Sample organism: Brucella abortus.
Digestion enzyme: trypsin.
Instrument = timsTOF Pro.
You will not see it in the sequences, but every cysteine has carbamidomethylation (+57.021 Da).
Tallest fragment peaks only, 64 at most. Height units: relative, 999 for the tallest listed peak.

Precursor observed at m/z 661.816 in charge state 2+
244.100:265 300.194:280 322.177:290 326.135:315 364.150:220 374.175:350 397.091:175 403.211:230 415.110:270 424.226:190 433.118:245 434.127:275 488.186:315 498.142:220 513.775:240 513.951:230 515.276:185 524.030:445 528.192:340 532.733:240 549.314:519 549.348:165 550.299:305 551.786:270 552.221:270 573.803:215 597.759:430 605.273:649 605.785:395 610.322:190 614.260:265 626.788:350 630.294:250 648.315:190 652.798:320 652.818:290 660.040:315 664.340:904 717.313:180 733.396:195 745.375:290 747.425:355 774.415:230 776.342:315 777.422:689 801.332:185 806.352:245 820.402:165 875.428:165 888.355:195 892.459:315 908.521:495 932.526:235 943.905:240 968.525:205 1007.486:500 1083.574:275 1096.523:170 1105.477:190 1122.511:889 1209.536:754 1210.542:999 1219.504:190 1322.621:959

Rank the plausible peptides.
* LSDDDLDNLFR: 0.99

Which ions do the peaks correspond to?
433.12,int. SDDD
528.19,b5-H2O
549.31,y4
605.27,y10^2
652.82,p-H2O^2
664.34,y5
777.42,y6
875.43,y7-NH3
888.36,b8
892.46,y7
1007.49,y8
1105.48,y9-NH3
1122.51,y9
1209.54,y10
1210.54,y10 iso1
1322.62,p

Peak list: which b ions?
b8.

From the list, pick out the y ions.
y4, y5, y6, y7, y8, y9 and y10.